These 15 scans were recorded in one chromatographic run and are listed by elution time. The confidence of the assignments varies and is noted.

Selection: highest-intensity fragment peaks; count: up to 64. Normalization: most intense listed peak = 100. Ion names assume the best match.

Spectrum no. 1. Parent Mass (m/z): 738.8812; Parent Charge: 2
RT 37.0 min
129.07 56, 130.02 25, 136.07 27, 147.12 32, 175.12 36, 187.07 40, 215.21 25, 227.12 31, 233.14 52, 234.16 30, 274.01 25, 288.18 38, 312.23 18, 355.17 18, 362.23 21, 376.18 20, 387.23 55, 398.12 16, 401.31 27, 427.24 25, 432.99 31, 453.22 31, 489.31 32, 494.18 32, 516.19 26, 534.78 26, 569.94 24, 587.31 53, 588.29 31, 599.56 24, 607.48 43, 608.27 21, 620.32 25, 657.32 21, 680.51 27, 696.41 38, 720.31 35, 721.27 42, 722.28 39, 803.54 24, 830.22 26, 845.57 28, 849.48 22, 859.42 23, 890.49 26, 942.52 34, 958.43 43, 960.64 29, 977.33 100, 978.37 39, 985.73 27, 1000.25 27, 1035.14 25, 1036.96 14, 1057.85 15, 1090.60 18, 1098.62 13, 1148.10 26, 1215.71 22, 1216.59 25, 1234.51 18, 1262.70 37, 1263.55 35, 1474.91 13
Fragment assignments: y(1) +K = 147.12; y(3) +SQ = 362.23; y(4) +A = 432.99; y(7) +LQE = 803.54; y(8) +S = 890.49; y(9) +S = 977.33; y(9)^2 = 489.31; y(10) +L = 1090.60; y(12) +DG = 1262.70; b(2) +IT = 215.21; b(4) +DG = 387.23; b(6) +LS = 587.31; y(1)-H2O = 129.07; b(3)-H2O = 312.23; b(11)-NH3 = 1098.62; a(2) = 187.07; y(9) M+1 = 978.37; y(12) M+1 = 1263.55
Rank 1: ITDGLSSLQEASQK [confident]

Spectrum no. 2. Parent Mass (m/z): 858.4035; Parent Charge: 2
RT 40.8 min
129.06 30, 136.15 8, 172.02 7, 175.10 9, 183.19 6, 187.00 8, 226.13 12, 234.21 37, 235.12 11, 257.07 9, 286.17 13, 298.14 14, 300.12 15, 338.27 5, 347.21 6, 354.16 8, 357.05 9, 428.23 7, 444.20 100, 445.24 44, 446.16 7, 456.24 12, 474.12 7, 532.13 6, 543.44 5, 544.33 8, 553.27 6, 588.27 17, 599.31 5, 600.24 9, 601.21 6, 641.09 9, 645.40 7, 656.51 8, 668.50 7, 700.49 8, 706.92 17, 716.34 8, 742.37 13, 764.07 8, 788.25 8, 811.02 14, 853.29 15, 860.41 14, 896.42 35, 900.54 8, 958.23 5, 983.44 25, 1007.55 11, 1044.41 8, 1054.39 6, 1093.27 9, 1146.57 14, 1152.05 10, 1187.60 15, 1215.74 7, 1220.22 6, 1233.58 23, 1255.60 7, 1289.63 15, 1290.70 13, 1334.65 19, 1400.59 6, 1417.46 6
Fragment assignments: y(2) +SK = 234.21; y(3) +I = 347.21; y(4) +P = 444.20; y(5) +V = 543.44; b(2) +GN = 172.02; b(3) +Q = 300.12; b(4) +Q = 428.23; b(6) +GD = 600.24; b(9) +DGW = 958.23; y(1)-H2O = 129.06; y(9)-H2O = 983.44; y(14)-H2O^2 = 764.07; b(10)-H2O = 1054.39; b(12)-NH3 = 1255.60; a(10) = 1044.41
Rank 1: GNQQGDDGWNTVPISK [confident]

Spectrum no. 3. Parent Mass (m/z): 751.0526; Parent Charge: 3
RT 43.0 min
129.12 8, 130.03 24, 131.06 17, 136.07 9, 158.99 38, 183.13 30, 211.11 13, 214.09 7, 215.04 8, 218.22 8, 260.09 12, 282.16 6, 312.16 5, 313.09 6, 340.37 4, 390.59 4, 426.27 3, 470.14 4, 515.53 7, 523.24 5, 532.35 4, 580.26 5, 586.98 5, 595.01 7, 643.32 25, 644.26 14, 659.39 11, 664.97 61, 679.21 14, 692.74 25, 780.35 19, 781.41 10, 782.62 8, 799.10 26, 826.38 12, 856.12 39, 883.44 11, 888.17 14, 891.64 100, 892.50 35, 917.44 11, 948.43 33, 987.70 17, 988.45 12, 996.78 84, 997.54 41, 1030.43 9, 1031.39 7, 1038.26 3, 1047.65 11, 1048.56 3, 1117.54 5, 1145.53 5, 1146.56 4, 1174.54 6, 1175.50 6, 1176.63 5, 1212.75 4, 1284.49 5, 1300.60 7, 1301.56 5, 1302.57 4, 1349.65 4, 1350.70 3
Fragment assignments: y(5) = 523.24; y(8) +SGI = 780.35; y(13) = 1349.65; y(20)^2 = 996.78; y(20)^3 = 664.97; b(10) = 1030.43; b(13)^2 +RTP = 692.74; b(20)^2 = 987.70; y(1)-H2O = 129.12; y(2)-H2O = 260.09; b(17)-H2O^2 = 856.12; y(1)-NH3 or b(2)^2 = 130.03; y(20)-H2O^2 or y(20)-NH3^2 = 988.45; b(10) M+1 = 1031.39; y(13) M+1 = 1350.70
Rank 1: EEGSCLALVKRTPSSGIGSTMK [fairly confident]

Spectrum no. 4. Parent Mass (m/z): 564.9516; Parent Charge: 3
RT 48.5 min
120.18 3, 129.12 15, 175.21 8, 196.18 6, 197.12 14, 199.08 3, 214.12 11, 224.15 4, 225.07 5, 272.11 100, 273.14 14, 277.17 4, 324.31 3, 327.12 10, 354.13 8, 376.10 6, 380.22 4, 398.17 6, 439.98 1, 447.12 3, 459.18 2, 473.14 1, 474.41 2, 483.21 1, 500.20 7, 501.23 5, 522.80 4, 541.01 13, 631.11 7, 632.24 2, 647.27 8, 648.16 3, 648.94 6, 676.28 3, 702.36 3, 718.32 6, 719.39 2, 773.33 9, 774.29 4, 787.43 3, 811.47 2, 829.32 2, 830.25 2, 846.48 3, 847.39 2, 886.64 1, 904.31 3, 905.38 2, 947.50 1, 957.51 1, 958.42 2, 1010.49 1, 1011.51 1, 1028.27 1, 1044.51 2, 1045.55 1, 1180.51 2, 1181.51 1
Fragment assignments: y(1) +R = 175.21; y(2) +P = 272.11; y(5) +PYD = 647.27; y(5)^2 = 324.31; y(6) +A = 718.32; y(7) +K = 846.48; y(8) +T = 947.50; y(8)^2 = 474.41; y(9) +P = 1044.51; y(9)^2 = 522.80; b(7) = 847.39; b(2)-H2O = 224.15; b(2)-NH3 = 225.07; b(3)-NH3 = 354.13; b(4)-H2O = 500.20; b(12)-H2O^2 = 702.36; a(2) = 214.12; immonium F = 120.18; y(5) M+1 = 648.16; y(6) M+1 = 719.39; y(9) M+1 = 1045.55
Rank 1: QIEFMPTKAPYDPR [confident]

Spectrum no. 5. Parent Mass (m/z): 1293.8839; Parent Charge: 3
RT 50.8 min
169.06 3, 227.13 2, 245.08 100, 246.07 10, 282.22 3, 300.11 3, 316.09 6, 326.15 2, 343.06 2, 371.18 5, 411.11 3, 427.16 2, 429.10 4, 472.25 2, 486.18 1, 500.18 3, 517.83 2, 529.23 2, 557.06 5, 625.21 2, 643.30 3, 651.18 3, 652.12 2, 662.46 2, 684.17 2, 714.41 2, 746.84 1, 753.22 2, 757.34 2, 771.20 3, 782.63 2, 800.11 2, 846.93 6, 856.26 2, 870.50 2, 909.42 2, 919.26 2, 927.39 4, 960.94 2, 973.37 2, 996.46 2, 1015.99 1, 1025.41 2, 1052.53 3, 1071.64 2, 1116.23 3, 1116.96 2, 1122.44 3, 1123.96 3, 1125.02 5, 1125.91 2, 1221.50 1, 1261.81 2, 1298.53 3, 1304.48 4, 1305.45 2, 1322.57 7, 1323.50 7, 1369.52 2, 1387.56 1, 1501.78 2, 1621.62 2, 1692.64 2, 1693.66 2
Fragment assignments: y(2) +PE = 245.08; y(3) +A = 316.09; b(6) = 651.18; b(6)^2 = 326.15; b(13) = 1322.57; b(17) = 1692.64; b(17)^2 = 846.93; b(23)^2 = 1125.02; y(5)-H2O = 500.18; b(13)-H2O = 1304.48; b(6) M+1 = 652.12; b(13)-H2O M+1 = 1305.45; b(13) M+1 = 1323.50; b(17) M+1 = 1693.66
Rank 1: AEPSEHPASEEGTPSDAPTDDGAPVETSEAGVEDTTAPE [tentative]

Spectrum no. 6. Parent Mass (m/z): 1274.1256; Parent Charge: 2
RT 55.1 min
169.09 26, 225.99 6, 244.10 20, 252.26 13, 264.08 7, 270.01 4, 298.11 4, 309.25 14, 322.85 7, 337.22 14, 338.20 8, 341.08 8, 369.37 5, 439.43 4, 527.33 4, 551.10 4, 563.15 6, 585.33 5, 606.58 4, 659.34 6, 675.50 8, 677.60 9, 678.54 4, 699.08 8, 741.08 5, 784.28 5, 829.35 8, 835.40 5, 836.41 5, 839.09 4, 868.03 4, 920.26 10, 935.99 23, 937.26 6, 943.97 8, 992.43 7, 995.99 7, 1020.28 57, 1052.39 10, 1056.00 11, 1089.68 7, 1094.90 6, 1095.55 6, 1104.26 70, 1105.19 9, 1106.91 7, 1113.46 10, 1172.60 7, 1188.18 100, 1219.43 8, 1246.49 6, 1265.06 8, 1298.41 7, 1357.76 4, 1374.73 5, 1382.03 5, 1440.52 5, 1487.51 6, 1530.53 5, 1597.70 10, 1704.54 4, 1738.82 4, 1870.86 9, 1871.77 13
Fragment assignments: y(2) +PK = 244.10; y(7) = 699.08; y(11) = 1172.60; y(17) = 1870.86; y(17)^2 = 935.99; y(19)^2 +PA = 1020.28; y(20)^2 +A = 1056.00; y(21)^2 +P = 1104.26; y(23)^2 +PA = 1188.18; b(3) +ATP = 270.01; b(4) +A = 341.08; b(8) = 677.60; b(21)^2 = 1052.39; y(2)-H2O = 225.99; b(3)-H2O = 252.26; b(8)-H2O = 659.34; b(14)-H2O = 1357.76; prec-H2O^2 = 1265.06; b(8) M+1 = 678.54; y(17) M+1 = 1871.77
Rank 1: ATPAPAPAPEDELDESEKALAAEPK [fairly confident]

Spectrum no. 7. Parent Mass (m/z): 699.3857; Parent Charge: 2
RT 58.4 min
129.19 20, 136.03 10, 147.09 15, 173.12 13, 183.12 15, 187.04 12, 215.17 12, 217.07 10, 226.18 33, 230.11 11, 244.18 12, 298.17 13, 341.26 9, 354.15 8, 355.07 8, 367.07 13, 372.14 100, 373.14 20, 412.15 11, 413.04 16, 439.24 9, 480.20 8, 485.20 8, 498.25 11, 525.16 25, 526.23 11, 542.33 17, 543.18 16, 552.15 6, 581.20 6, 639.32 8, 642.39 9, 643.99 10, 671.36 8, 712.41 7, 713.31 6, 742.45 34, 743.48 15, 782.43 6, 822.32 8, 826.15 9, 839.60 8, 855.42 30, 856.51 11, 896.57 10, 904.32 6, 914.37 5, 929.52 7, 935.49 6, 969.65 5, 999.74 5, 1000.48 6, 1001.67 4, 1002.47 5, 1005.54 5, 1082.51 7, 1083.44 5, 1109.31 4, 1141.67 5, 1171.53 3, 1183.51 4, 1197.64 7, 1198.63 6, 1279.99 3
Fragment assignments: y(1) +K = 147.09; y(3) +PQ = 372.14; y(4) +I = 485.20; y(5) +G = 542.33; y(7) +TV = 742.45; y(8) +I = 855.42; y(10) +NL = 1082.51; y(11) +D = 1197.64; b(5) = 543.18; y(3)-H2O = 354.15; b(2)-H2O = 183.12; b(3)-H2O = 298.17; b(4)-H2O = 412.15; b(4)-NH3 = 413.04; b(5)-H2O = 525.16; b(6)-NH3 = 639.32; a(2) = 173.12; y(3) M+1 = 373.14; y(7) M+1 = 743.48; y(10) M+1 = 1083.44; y(11) M+1 = 1198.63
Rank 1: EADNLITVGIPQK [confident]

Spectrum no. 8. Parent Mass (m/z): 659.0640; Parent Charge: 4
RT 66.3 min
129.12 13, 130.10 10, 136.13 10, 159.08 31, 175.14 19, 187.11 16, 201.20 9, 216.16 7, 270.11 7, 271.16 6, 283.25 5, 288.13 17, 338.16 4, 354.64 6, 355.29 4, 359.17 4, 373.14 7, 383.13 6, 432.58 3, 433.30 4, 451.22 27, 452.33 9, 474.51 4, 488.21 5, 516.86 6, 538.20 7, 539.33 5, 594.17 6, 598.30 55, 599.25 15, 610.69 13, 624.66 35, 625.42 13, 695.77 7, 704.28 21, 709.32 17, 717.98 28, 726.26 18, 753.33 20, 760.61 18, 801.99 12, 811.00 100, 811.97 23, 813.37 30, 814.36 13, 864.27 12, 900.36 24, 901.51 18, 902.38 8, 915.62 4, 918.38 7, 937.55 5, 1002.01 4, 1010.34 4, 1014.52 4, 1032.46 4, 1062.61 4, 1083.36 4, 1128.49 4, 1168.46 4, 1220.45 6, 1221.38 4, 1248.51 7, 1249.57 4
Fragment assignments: y(1) +R = 175.14; y(3) +YL = 451.22; y(4) +F = 598.30; y(5) +Q = 726.26; y(6) +S = 813.37; y(9) +DLS = 1128.49; b(2) +SV = 187.11; b(4)^2 +TI = 201.20; b(5) +H = 538.20; b(8) +DQH = 918.38; b(9) +N = 1032.46; b(9)^2 = 516.86; b(11) +TD = 1248.51; b(11)^2 = 624.66; b(12)^2 +W = 717.98; b(14)^2 +AD = 811.00; y(3)-H2O = 433.30; b(4)-H2O = 383.13; b(9)-H2O = 1014.52; y(2) or b(3) = 288.13; b(13)^2 or a(7) = 753.33; y(7) or b(8)-H2O = 900.36; immonium Y = 136.13; immonium W = 159.08; y(3) M+1 = 452.33; y(4) M+1 = 599.25; y(6) M+1 = 814.36; b(11) M+1 = 1249.57
Rank 1: SVTIHDQHNTDWADLSSQFYLR [confident]

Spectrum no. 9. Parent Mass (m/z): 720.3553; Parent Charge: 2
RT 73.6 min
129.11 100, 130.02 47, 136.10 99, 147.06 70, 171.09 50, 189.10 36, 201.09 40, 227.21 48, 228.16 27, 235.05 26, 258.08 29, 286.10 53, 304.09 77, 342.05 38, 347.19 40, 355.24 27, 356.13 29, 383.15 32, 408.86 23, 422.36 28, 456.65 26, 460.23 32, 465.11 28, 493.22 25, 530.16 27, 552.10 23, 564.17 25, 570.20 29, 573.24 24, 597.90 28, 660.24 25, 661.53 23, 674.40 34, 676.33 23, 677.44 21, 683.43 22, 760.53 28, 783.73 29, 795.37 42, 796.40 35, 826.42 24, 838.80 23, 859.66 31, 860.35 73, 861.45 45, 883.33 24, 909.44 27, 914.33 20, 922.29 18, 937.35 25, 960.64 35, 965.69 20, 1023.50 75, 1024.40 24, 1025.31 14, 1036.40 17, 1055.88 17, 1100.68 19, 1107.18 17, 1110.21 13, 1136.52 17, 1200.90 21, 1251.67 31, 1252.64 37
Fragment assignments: y(1) +K = 147.06; y(3) +EA = 347.19; y(4) +I = 460.23; y(6) +DV = 674.40; y(7) +W = 860.35; y(8) +Y = 1023.50; y(9) +L = 1136.52; y(10) +D = 1251.67; b(2) +TS = 189.10; b(3) +D = 304.09; y(1)-H2O = 129.11; b(2)-H2O = 171.09; b(3)-H2O = 286.10; immonium Y = 136.10; y(7) M+1 = 861.45; y(8) M+1 = 1024.40
Rank 1: TSDLYWDVIEAK [confident]

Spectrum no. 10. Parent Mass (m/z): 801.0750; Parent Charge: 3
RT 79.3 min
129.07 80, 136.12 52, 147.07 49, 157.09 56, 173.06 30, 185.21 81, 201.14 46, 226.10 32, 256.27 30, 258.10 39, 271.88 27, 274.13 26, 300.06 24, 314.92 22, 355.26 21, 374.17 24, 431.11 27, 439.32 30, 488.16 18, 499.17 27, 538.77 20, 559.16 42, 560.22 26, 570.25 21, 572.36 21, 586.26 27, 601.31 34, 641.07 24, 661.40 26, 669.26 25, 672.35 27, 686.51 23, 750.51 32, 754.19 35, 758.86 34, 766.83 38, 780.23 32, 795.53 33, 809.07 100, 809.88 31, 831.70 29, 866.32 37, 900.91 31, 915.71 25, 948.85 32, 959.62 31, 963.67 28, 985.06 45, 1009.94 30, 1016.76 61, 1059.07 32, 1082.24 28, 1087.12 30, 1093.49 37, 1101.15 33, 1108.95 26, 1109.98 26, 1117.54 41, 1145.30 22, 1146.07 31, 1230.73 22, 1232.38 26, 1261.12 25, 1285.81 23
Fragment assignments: y(1) +K = 147.07; y(9) = 1117.54; y(10) +I = 1230.73; y(13)^2 +TDI = 780.23; y(14)^2 +G = 809.07; y(16)^2 +AI = 900.91; y(20)^2 = 1108.95; b(2) +IA = 185.21; b(3) +A = 256.27; b(6) +ETD = 601.31; b(12)^2 = 586.26; y(1)-H2O = 129.07; a(2) = 157.09; b(7) or y(11)^2 = 672.35
Rank 1: IAAETDAIGTDIIEELGEQREK [confident]

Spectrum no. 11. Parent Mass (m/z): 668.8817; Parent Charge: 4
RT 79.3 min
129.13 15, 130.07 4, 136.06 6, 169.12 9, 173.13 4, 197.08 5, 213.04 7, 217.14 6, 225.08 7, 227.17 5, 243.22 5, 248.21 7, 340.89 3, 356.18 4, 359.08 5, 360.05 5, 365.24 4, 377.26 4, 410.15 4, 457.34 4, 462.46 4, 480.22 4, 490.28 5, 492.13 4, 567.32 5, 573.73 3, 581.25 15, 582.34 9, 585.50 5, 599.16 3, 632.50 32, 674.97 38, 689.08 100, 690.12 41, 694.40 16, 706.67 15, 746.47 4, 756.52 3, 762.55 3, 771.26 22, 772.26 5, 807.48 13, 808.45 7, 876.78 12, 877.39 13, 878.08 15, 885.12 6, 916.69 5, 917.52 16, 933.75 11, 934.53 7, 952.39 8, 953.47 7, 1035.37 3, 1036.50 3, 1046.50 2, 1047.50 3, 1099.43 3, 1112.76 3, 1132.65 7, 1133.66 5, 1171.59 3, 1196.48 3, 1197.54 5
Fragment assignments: y(3) +FAK = 365.24; y(4) +D = 480.22; y(5) +T = 581.25; y(6) +I = 694.40; y(7) +L = 807.48; y(10) +PDI = 1132.65; b(12)^2 = 706.67; b(13)^2 +E = 771.26; b(15)^2 +PD = 877.39; b(16)^2 +I = 933.75; y(1)-H2O = 129.13; y(7) M+1 = 808.45; y(10) M+1 = 1133.66
Rank 1: KISFKPLREALQEPDILITDFAK [confident]

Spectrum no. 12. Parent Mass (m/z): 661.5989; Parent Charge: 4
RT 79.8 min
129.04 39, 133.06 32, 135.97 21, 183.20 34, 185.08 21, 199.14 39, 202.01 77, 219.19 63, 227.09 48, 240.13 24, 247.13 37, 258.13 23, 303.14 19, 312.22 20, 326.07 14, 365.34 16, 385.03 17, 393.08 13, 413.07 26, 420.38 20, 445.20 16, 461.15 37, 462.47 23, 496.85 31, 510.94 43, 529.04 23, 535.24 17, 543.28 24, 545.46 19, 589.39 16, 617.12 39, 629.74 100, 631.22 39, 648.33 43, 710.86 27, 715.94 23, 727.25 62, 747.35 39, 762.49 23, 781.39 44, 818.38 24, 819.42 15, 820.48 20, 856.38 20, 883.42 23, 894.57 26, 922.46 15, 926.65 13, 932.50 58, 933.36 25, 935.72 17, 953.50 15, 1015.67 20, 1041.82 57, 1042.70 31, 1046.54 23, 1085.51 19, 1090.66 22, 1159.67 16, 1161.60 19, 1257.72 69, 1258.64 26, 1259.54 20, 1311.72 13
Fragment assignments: y(4) = 535.24; y(5) +L = 648.33; y(6) +V = 747.35; y(7) +A = 818.38; y(8) +N = 932.50; y(11) +PEV = 1257.72; y(13)^3 +VM = 496.85; y(16)^2 +GKD = 894.57; y(18)^2 +LE = 1015.67; y(21)^3 +PIT = 781.39; b(2) +SN = 202.01; b(3) +T = 303.14; b(7) = 727.25; y(1)-H2O = 129.04; b(2)-NH3 = 185.08; b(8) or b(16)^2 = 856.38; y(7) M+1 = 819.42; y(8) M+1 = 933.36; y(11) M+1 = 1258.64
Rank 1: SNTPITLEGKDVMPEVNAVLEKMK [confident]

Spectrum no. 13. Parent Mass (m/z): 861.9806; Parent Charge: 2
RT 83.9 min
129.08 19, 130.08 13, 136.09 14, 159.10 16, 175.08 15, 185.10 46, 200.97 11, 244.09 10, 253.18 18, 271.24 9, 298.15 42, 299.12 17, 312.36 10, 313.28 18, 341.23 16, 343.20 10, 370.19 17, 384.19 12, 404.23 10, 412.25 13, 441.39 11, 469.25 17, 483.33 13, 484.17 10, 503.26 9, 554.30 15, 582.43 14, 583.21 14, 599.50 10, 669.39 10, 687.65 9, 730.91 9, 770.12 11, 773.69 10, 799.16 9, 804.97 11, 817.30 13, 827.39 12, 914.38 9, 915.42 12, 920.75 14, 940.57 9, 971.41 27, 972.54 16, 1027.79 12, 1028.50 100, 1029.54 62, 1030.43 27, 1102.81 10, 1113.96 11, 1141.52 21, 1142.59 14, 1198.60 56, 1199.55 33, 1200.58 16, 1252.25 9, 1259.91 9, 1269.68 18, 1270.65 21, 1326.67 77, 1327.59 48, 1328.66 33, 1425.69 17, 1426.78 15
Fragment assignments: y(1) +R = 175.08; y(5) = 669.39; y(7) +SA = 827.39; y(8) +S = 914.38; y(9) +G = 971.41; y(10) +G = 1028.50; y(11) +I = 1141.52; y(12) +G = 1198.60; y(13) +A = 1269.68; y(14) +G = 1326.67; y(15) +V = 1425.69; y(16)^2 +I = 770.12; b(2) +IA = 185.10; b(3) +I = 298.15; b(7) = 582.43; y(2)-NH3 = 271.24; b(15)-H2O = 1270.65; a(7) = 554.30; immonium Y = 136.09; y(9) M+1 = 972.54; y(10) M+1 = 1029.54; y(11) M+1 = 1142.59; y(12) M+1 = 1199.55; y(14) M+1 = 1327.59; y(15) M+1 = 1426.78
Rank 1: IAIVGAGIGGSSAAYFLR [confident]

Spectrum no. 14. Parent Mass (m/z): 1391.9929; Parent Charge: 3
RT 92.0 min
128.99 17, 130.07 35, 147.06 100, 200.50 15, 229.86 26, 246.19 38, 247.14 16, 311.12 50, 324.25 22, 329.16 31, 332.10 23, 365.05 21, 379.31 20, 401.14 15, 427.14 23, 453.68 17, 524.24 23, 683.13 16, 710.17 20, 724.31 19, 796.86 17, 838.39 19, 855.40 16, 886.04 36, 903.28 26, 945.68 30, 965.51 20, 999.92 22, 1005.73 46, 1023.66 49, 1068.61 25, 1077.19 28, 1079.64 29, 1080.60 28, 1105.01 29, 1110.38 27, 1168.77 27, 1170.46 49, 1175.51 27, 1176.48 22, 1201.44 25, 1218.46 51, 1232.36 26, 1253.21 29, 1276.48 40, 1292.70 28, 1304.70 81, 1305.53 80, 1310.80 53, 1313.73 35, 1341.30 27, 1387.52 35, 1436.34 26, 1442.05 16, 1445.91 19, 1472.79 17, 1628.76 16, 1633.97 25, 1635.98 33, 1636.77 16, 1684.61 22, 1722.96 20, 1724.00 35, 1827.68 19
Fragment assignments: y(1) +Q = 147.06; y(2) +V = 246.19; y(9) = 903.28; y(14) = 1445.91; y(25)^2 = 1313.73; y(26)^2 +F = 1387.52; y(31)^2 = 1684.61; b(7) = 710.17; b(11) = 1175.51; b(12) +E = 1304.70; b(15) +PFS = 1635.98; b(16) +S = 1722.96; b(19)^2 +PPE = 1023.66; b(31)^3 = 1110.38; y(1)-H2O = 128.99; y(1)-NH3 = 130.07; y(4)-H2O = 427.14; y(32)-H2O^2 = 1724.00; b(4)-H2O = 329.16; b(11) M+1 = 1176.48; b(12) M+1 = 1305.53
Rank 1: SSGDSFEPLRVEPFSSPPELPDVMKPQETSGSANEQAVQ [fairly confident]

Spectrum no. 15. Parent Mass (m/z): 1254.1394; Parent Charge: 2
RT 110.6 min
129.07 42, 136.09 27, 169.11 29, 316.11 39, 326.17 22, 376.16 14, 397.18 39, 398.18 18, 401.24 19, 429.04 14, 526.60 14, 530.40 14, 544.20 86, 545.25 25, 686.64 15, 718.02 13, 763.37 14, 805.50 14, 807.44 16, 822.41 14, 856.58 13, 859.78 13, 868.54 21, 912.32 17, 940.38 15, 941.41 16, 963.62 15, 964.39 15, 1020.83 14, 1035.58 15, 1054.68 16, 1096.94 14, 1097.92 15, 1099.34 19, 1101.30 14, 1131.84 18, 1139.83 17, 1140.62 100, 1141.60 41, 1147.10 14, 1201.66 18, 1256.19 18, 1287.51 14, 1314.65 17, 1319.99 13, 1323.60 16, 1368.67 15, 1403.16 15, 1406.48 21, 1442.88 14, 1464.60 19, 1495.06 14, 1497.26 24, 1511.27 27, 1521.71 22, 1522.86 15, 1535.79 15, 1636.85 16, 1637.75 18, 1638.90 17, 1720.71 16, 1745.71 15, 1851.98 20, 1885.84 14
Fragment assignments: y(6) = 763.37; y(8) +AE = 963.62; y(12) = 1406.48; y(13) +E = 1535.79; y(14) +T = 1636.85; y(15)^2 +V = 868.54; b(3) +(+42.01)-SVP = 326.17; b(4) +A = 397.18; b(5) +F = 544.20; b(10) = 1101.30; y(1)-H2O = 129.07; immonium Y = 136.09; b(5) M+1 = 545.25; y(14) M+1 = 1637.75
Rank 1: (+42.01)-SVPAFIDVTEEDQAAELRAYLK [fairly confident]

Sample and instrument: The sample was taken from Xenopus laevis. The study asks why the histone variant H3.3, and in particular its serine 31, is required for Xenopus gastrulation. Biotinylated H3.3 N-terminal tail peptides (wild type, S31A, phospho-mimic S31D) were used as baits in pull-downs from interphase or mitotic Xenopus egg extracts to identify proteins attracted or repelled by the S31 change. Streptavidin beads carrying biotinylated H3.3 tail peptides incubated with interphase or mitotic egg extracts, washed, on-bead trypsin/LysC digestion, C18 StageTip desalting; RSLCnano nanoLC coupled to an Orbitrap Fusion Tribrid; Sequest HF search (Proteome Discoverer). Sample details: material: egg extract; extract: biotinylated H3.3 N-terminal tail peptide pull-down, streptavidin beads. Digestion was done with trypsin. The experiment used HCD for fragmentation. Fragments were measured at unit resolution, so match them within 0.5 m/z.